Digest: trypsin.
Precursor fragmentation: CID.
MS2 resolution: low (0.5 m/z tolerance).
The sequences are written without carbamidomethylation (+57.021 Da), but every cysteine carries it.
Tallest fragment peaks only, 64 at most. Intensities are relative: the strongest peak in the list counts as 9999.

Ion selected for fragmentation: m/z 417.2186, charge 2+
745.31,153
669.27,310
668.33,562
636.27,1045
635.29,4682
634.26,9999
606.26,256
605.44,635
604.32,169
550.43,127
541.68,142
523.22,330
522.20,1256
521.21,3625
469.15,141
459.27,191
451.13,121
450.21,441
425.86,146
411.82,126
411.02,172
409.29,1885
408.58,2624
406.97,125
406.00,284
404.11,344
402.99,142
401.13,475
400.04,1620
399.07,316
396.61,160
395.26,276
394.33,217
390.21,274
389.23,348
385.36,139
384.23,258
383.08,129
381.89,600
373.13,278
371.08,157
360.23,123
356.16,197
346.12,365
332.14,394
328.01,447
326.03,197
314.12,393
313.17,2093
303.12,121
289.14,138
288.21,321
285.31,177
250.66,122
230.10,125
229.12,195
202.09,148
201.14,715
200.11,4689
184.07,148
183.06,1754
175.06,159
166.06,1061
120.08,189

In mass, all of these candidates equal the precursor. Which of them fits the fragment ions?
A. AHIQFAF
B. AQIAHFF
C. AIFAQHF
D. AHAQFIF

The answer is B.

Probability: 0.99
Explained peaks:
y1	166.06
y3	450.21
y4	521.21
y5	634.26
b2	200.11
b4	384.23
b6	668.33
b2-NH3	183.06
y2 or b3	313.17
y3 M+1	451.13
y4 M+1	522.20
y5 M+1	635.29
b6 M+1	669.27